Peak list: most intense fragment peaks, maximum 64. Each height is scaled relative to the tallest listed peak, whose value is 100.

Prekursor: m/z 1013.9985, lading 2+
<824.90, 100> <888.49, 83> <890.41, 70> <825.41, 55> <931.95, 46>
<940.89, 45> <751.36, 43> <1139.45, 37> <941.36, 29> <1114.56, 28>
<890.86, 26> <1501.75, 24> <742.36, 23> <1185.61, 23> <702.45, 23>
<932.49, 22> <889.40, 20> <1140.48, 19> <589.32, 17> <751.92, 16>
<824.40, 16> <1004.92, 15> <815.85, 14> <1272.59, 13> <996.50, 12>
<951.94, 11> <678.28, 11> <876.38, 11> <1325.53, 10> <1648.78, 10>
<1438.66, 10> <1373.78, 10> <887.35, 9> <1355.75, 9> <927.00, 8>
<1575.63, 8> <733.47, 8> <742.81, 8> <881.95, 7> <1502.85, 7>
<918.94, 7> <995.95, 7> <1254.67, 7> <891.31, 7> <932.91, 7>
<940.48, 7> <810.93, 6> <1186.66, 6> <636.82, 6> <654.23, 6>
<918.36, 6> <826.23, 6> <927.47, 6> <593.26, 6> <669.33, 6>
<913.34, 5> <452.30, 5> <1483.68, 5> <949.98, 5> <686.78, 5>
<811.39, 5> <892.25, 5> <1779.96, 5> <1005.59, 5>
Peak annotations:
| m/z | ion |
|---|---|
| 452.30 | b1 |
| 589.32 | b2 |
| 593.26 | b8++ |
| 636.82 | b9++ |
| 654.23 | y5 |
| 702.45 | b3 |
| 742.36 | b4-NH3 or b11-H2O++ |
| 751.36 | b11++ |
| 824.40 | y7-H2O |
| 824.90 | b12++ |
| 888.49 | b5 |
| 889.40 | b5 isotope |
| 890.41 | b13++ |
| 913.34 | y8 |
| 931.95 | b14-H2O++ |
| 940.89 | b14++ |
| 1004.92 | precursor-H2O++ |
| 1114.56 | b7 |
| 1139.45 | y10 |
| 1140.48 | y10 isotope |
| 1185.61 | b8 |
| 1186.66 | b8 isotope |
| 1254.67 | b9-H2O |
| 1272.59 | b9 |
| 1325.53 | y12 |
| 1355.75 | b10-H2O |
| 1373.78 | b10 |
| 1438.66 | y13 |
| 1483.68 | b11-H2O |
| 1501.75 | b11 |
| 1502.85 | b11 isotope |
| 1575.63 | y14 |
| 1648.78 | b12 |
| 1779.96 | b13 |
Suggested sequence: (+304.21)-FHLGEPEASTQFMTQ [99%]
Mods: a TMTpro tag on the N-terminus | Share of listed intensity explained: 69% | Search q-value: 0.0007 | Source protein: Phosphatidylethanolamine binding protein 4 (PEBP4, F6S0N0) | Location: 184-198 | Specificity: one end was not made by the enzyme

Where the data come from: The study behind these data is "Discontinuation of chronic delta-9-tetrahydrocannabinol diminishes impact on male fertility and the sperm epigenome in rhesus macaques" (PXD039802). Sample species: Macaca mulatta. Conditions of this sample: run type: fraction series; material: seminal fluid; mixed conditions: pre-THC, moderate THC, heavy THC and post-discontinuation samples plus pooled reference. Peptides were generated by digestion with trypsin. The experiment used Orbitrap Fusion as its mass spectrometer. MS2 resolution: low (0.5 m/z tolerance).